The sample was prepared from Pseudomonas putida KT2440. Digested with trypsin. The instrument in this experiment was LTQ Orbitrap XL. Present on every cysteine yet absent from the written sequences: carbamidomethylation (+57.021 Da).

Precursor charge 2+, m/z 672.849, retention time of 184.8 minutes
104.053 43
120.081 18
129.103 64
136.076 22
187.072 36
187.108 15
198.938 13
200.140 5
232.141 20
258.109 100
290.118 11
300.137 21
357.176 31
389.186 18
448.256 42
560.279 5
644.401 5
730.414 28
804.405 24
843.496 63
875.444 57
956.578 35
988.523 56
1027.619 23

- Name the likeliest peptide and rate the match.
  DAAVLAMLNVDGR (confidence 99%)

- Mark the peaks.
  b3 at 258.109, y8 at 875.444, y9 at 988.523, imm(M) at 104.053, b2 at 187.072, b4 at 357.176, y7 at 804.405, y2 at 232.141, y5 at 560.279